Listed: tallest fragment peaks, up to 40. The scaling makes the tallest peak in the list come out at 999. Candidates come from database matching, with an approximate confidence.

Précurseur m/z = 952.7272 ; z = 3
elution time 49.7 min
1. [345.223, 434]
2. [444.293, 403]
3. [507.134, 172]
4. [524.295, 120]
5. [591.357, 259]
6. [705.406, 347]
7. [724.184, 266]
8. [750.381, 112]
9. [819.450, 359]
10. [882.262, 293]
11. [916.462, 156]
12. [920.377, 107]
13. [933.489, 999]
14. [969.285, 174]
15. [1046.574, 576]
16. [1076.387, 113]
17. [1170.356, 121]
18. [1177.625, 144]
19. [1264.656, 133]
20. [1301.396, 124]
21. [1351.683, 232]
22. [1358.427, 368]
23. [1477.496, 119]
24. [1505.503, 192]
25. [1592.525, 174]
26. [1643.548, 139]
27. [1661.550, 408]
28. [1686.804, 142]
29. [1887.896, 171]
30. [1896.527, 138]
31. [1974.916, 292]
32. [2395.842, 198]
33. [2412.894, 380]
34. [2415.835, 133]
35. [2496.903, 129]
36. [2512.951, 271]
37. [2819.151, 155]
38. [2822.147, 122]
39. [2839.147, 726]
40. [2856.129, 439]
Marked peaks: y3 +GLR (345.22) | y4 +V (444.29) | y5 +F (591.36) | y6 +N (705.41) | y7 +N (819.45) | y8 +N (933.49) | y9 +L (1046.57) | y10 +M (1177.63) | y11 +S (1264.66) | y12 +S (1351.68) | y15 +MGF (1686.80) | y18 +GGS (1887.90) | y19 +S (1974.92) | b4 (507.13) | b6 +GC(+57.02) (724.18) | b8 +SA (882.26) | b9 +S (969.29) | b12 +GGS (1170.36) | b13 +M (1301.40) | b14 +G (1358.43) | b15 +F (1505.50) | b16 +S (1592.53) | b23 (2412.89) | y8-NH3 (916.46) | b17-H2O (1661.55) | b23-NH3 (2395.84) | a15 (1477.50)
Rank 1: C(+57.02)DAC(+57.02)GC(+57.02)SASGGSMGFSSMLNNNFVGLR
Assignment confidence: high, 99%
Modifications: carbamidomethylation on C1, carbamidomethylation on C4 and carbamidomethylation on C6
Calculated monoisotopic mass: 2855.1554 Da
Precursor mass error: +1.5 ppm
Precursor neutral mass: 2855.160 Da
Cleavage: one end was not made by the enzyme

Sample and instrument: Origin (species): Flavobacterium johnsoniae. The protein sample was treated with trypsin for digestion. Measured on timsTOF Pro.